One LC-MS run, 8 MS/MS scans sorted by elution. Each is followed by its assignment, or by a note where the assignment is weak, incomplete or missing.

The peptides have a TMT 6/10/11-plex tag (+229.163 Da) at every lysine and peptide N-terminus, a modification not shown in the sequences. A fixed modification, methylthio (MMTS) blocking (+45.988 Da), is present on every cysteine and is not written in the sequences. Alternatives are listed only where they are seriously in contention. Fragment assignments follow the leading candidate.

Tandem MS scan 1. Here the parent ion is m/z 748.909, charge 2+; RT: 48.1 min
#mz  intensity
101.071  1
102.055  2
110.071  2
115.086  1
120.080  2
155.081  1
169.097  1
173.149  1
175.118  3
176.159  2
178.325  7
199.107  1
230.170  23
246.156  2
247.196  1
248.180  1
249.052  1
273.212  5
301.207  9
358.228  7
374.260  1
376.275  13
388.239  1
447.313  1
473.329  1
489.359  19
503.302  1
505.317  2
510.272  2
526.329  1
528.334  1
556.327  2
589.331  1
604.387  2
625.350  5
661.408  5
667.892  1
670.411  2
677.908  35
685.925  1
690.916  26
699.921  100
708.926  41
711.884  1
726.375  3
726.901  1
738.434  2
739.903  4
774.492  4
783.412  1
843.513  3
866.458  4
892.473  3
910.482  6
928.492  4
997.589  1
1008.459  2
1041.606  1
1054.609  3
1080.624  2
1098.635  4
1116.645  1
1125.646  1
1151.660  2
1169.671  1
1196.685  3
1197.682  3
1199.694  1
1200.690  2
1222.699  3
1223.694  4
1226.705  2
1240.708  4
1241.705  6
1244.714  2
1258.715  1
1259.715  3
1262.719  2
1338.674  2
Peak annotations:
376.275: y1
489.359: y2
604.387: y3
661.408: y4
774.492: y5
301.207: b1
358.228: b2
556.327: b4
1008.459: b8
843.513: y6-H3PO4
1041.606: y8-H3PO4
1098.635: y9-H3PO4
625.350: b5-H3PO4
738.434: b6-H3PO4
910.482: b8-H3PO4
273.212: a1
528.334: a4
699.921: precursor-H3PO4 2+
739.903: precursor-H2O 2+
155.081: internal-GP
199.107: internal-PT
230.170: cleaved tag
Match: AGPTS[Phospho]LGDIK (confidence 0.98)
Elemental formula: C57[13C]8H112N13[15N]2O22P

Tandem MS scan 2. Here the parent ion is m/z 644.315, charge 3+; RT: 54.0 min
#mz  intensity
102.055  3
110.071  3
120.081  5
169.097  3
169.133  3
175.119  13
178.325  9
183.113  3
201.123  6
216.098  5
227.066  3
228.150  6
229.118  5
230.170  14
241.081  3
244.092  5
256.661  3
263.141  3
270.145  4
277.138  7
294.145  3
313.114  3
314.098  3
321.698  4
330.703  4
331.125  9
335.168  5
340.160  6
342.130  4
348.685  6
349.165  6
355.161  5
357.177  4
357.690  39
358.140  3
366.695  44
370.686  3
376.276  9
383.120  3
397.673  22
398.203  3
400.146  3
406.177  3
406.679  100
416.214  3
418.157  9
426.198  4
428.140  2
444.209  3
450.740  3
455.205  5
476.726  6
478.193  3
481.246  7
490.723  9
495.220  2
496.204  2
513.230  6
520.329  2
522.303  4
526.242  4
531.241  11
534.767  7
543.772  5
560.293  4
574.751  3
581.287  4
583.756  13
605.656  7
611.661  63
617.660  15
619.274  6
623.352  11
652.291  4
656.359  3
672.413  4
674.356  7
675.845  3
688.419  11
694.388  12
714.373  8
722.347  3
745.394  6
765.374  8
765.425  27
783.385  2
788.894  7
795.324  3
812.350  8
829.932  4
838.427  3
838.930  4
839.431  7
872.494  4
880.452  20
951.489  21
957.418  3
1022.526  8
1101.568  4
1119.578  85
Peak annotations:
175.119: y1
522.303: y4
623.352: y5
694.388: y6
765.425: y7
880.452: y8
951.489: y9
1022.526: y10
1119.578: y11
560.293: y11 2+
277.138: b2 2+
349.165: b4 2+
812.350: b5
406.679: b5 2+
455.205: b6 2+
490.723: b7 2+
526.242: b8 2+
583.756: b9 2+
619.274: b10 2+
1101.568: y11-H2O
228.150: b2-H3PO4 2+
256.661: b3-H3PO4 2+
340.160: b4-H2O 2+
714.373: b5-H3PO4
795.324: b5-NH3
357.690: b5-H3PO4 2+
397.673: b5-H2O 2+
534.767: b9-H3PO4 2+
574.751: b9-H2O 2+
169.097: internal-PA
355.161: internal-DPAA
426.198: internal-PAADA
120.081: imm F
230.170: cleaved tag
Match: RS[Phospho]GSDPAADAATSFLR (confidence 0.90)
Elemental formula: C75[13C]4H129N23[15N]O30P

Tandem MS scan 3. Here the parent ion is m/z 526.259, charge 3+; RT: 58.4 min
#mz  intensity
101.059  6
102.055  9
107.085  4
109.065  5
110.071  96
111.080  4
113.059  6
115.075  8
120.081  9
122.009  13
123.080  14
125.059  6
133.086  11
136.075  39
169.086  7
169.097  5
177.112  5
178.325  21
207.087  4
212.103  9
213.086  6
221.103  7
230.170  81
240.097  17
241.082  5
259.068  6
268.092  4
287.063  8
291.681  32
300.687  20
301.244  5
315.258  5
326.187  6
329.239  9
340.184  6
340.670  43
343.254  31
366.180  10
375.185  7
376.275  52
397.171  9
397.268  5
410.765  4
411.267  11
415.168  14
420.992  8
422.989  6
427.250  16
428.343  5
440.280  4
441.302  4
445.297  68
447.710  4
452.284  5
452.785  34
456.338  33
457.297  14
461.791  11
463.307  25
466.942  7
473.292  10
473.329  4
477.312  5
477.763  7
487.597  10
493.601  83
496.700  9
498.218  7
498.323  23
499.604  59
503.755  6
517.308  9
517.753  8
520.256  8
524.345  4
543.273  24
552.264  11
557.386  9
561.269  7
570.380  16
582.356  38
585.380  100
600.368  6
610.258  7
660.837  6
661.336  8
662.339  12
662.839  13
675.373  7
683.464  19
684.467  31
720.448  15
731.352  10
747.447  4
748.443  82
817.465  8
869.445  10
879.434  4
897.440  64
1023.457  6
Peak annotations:
376.275: y1
543.273: y2
340.670: y3 2+
415.168: y4 2+
496.700: y5 2+
343.254: b1
456.338: b2
585.380: b3
748.443: b4
897.440: b5
517.753: b6 2+
445.297: y2-H3PO4
582.356: y3-H3PO4
291.681: y3-H3PO4 2+
731.352: y4-H3PO4
366.180: y4-H3PO4 2+
447.710: y5-H3PO4 2+
1023.457: y6-H3PO4
879.434: b5-H2O
552.264: b7-H3PO4 2+
315.258: a1
428.343: a2
557.386: a3
720.448: a4
869.445: a5
493.601: precursor-H3PO4 3+
520.256: precursor-H2O 3+
259.068: internal-CH-CO
287.063: internal-CH
102.055: imm E
110.071: imm H
136.075: imm Y
230.170: cleaved tag
Match: LIEYCHS[Phospho]K (confidence 0.99)
Elemental formula: C61[13C]8H112N13[15N]2O20PS2

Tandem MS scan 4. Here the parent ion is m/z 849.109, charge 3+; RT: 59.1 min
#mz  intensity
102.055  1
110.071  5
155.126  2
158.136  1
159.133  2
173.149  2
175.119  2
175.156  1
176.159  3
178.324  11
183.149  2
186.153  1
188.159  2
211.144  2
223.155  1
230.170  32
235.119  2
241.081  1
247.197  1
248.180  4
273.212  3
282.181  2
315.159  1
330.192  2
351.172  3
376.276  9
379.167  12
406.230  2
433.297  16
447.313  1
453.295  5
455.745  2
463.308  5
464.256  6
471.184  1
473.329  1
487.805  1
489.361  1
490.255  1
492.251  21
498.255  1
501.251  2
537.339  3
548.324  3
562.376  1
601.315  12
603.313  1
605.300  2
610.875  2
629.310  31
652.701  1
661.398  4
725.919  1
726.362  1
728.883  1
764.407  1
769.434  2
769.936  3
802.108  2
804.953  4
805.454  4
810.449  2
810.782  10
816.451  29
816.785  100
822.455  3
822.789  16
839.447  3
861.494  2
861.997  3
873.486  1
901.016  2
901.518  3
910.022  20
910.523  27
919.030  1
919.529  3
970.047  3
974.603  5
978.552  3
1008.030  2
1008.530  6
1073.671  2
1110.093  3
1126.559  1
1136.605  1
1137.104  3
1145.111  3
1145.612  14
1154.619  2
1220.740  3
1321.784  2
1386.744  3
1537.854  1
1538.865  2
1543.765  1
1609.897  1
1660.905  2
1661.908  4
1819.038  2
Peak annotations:
376.276: y1
433.297: y2
548.324: y3
453.295: y4 2+
379.167: b1
492.251: b2
629.310: b3
315.159: b3 2+
726.362: b4
839.447: b5
455.745: b6 2+
1126.559: b8
974.603: y5-H3PO4
487.805: y5-H3PO4 2+
1073.671: y6-H3PO4
1154.619: y6-NH3
537.339: y6-H3PO4 2+
1220.740: y7-H3PO4
610.875: y7-H3PO4 2+
1321.784: y8-H3PO4
661.398: y8-H3PO4 2+
725.919: y9-H3PO4 2+
1537.854: y10-H3PO4
769.434: y10-H3PO4 2+
804.953: y11-H3PO4 2+
861.494: y12-H3PO4 2+
1819.038: y13-H3PO4
910.022: y13-H3PO4 2+
978.552: y14-H3PO4 2+
490.255: b7-H2O 2+
605.300: b9-H2O 2+
1008.030: b14-H3PO4 2+
351.172: a1
464.256: a2
601.315: a3
816.451: precursor-H3PO4 3+
183.149: internal-PL-CO
211.144: internal-PL
235.119: internal-HP
282.181: internal-PLA
498.255: internal-PLASE
102.055: imm E
110.071: imm H
230.170: cleaved tag
769.936: y10-H3PO4 2+ iso1
805.454: y11-H3PO4 2+ iso1
861.997: y12-H3PO4 2+ iso1
910.523: y13-H3PO4 2+ iso1
1538.865: y10-H3PO4 iso1
Match: CLHPLASETFVS[Phospho]KDGK (confidence 0.99)
Elemental formula: C101[13C]12H185N23[15N]3O33PS2

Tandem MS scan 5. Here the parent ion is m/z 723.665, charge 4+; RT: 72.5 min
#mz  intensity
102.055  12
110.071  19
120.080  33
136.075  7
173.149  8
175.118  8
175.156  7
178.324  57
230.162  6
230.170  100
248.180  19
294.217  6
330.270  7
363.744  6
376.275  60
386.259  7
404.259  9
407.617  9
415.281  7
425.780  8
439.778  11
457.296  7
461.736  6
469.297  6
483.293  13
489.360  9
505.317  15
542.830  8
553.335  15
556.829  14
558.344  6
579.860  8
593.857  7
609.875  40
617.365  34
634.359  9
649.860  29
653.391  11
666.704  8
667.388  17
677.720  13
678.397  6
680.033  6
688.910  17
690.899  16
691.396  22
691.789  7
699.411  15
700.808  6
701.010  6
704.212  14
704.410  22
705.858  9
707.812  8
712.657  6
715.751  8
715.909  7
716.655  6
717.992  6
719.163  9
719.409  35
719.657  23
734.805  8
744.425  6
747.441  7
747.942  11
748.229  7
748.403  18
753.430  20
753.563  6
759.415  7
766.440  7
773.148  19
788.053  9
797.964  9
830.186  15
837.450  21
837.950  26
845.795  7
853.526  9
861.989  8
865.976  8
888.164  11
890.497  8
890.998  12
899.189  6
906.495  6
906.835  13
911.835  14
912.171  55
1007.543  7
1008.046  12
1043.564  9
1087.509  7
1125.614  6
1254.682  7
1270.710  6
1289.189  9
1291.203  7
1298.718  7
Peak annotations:
376.275: y1
505.317: y2
634.359: y3
748.403: y4
609.875: y6 2+
667.388: y7 2+
861.989: y10 2+
890.497: y11 2+
1007.543: y13 2+
294.217: b1 2+
404.259: b3 2+
439.778: b4 2+
483.293: b5 2+
556.829: b6 2+
1298.718: b8
649.860: b8 2+
837.450: b11 2+
677.720: b12 3+
753.430: b14 3+
1270.710: a8
719.163: precursor-H2O 4+
719.409: precursor-NH3 4+
102.055: imm E
120.080: imm F
136.075: imm Y
230.170: cleaved tag
719.657: precursor-NH3 4+ iso1
837.950: b11 2+ iso1
890.998: y11 2+ iso1
1008.046: y13 2+ iso1
Match: KYGASFGEFIDKLNEEK (confidence 0.99)
Elemental formula: C122[13C]16H215N25[15N]4O37

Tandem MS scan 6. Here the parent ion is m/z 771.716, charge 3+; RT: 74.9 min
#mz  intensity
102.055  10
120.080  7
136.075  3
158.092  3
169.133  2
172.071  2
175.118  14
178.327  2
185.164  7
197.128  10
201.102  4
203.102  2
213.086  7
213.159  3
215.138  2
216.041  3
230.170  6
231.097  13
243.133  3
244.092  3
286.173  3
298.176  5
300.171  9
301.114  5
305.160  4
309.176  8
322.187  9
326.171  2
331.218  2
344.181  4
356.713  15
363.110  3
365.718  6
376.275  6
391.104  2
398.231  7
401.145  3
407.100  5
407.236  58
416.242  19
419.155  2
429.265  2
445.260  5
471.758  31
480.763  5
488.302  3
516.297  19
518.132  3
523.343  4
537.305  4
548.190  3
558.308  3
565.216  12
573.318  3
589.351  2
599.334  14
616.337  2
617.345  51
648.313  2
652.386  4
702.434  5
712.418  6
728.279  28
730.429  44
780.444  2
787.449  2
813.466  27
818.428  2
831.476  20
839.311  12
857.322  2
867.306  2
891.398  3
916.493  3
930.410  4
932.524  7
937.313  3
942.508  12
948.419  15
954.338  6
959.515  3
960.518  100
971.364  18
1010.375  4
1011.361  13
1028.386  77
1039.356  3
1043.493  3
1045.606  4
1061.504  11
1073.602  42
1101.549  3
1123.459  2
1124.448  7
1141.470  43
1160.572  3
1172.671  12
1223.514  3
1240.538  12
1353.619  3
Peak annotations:
175.118: y1
322.187: y2
565.216: y3
728.279: y4
857.322: y5
971.364: y6
1028.386: y7
1141.470: y8
1240.538: y9
1353.619: y10
331.218: b1
445.260: b2
516.297: b3
617.345: b4
730.429: b5
831.476: b6
960.518: b7
1073.602: b8
1172.671: b9
158.092: y1-NH3
305.160: y2-NH3
548.190: y3-NH3
839.311: y5-H2O
954.338: y6-NH3
1010.375: y7-H2O
1011.361: y7-NH3
1123.459: y8-H2O
1124.448: y8-NH3
1223.514: y9-NH3
599.334: b4-H2O
712.418: b5-H2O
813.466: b6-H2O
942.508: b7-H2O
488.302: a3
589.351: a4
702.434: a5
932.524: a7
1045.606: a8
172.071: internal-GN
185.164: internal-LV-CO
197.128: internal-TI-H2O
203.102: internal-TE-CO
213.086: internal-TE-H2O
213.159: internal-LV
215.138: internal-TI
231.097: internal-TE
243.133: internal-EL
244.092: internal-NE
286.173: internal-ATI
301.114: internal-GNE
326.171: internal-ITE-H2O
344.181: internal-ITE
363.110: internal-Y[Phospho]F-CO
391.104: internal-Y[Phospho]F
407.100: internal-YY[Phospho]
102.055: imm E
120.080: imm F
136.075: imm Y
216.041: imm Y(ph)
230.170: cleaved tag
Match: TNATITELVIGNEYY[Phospho]FR (confidence 0.98)
Elemental formula: C99[13C]4H159N23[15N]O34P

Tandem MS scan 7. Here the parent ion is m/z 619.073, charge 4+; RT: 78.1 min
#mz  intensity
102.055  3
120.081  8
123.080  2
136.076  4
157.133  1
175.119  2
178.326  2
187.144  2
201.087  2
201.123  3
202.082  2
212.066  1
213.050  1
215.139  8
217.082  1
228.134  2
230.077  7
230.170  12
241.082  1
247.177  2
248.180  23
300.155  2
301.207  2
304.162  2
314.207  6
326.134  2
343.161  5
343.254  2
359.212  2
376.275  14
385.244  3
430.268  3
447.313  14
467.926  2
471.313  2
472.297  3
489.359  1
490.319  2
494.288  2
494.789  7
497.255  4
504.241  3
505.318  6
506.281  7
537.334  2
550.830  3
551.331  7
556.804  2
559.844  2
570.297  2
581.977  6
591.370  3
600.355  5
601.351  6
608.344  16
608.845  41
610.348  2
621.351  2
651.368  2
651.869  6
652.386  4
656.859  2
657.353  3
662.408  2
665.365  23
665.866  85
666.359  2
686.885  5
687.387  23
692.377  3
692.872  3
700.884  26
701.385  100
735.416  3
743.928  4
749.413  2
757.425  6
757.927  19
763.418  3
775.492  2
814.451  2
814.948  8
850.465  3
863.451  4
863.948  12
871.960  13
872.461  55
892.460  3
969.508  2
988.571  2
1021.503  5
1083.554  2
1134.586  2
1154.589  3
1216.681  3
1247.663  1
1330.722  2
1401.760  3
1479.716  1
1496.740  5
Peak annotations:
376.275: y1
505.318: y2
652.386: y3
343.254: b1
471.313: b2
600.355: b3
763.418: b4
892.460: b5
1021.503: b6
1134.586: b7
1247.663: b8
497.255: y6-H2O 2+
102.055: imm E
120.081: imm F
136.076: imm Y
230.170: cleaved tag
Match: LQEYEEIIQSTEEFEK (confidence 0.90)
Elemental formula: C105[13C]8H175N21[15N]2O38

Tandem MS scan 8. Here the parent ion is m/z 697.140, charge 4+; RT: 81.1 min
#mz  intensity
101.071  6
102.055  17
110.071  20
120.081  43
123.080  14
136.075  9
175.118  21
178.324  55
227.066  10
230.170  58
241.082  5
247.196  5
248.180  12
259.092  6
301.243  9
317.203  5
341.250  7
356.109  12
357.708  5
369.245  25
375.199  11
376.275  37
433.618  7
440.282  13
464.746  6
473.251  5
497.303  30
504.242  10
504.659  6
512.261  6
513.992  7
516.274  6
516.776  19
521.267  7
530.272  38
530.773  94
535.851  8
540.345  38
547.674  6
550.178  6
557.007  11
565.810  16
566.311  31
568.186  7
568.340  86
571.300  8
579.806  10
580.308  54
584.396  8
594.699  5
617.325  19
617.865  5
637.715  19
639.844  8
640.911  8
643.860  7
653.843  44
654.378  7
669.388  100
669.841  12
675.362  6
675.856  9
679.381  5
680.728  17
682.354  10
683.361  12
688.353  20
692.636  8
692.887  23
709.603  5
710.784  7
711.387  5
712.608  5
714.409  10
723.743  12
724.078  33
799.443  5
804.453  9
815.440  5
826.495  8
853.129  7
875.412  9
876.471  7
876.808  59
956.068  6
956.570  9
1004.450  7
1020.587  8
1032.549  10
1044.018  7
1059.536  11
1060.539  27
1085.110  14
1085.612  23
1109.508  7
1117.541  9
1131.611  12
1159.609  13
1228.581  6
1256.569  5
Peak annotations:
175.118: y1
375.199: y3
504.242: y4
617.325: y5
875.412: y7
1004.450: y8
1117.541: y9
535.851: b5 2+
513.992: b9 3+
557.007: b10 3+
594.699: b11 3+
956.068: b12 2+
637.715: b12 3+
1020.587: b13 2+
680.728: b13 3+
1085.110: b14 2+
723.743: b14 3+
804.453: b16 3+
640.911: b7-NH3 2+
826.495: b10-NH3 2+
692.636: precursor-H2O 4+
692.887: precursor-NH3 4+
101.071: imm Q
102.055: imm E
230.170: cleaved tag
956.570: b12 2+ iso1
1085.612: b14 2+ iso1
Match: IKELQARIEELEEEIEAER (confidence 0.50); alternatively LKELQARIEELEEELEAER (confidence 0.50)
The sequence fits with Ile and with Leu.

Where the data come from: Sample source (organism): Mus musculus. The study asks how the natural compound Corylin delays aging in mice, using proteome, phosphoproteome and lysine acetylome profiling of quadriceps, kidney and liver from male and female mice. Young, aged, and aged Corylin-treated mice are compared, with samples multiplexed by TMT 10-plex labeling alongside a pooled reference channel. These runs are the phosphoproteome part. Experimental condition: strain: C57BL/6J; material: quadriceps muscle; extract: TiO2 phosphopeptide enrichment (acetyl-lysine flow-through); sex: female; mixed groups: young, aged, aged + Corylin, pooled reference. The digestion used trypsin. The experiment used Orbitrap Fusion Lumos as its mass spectrometer.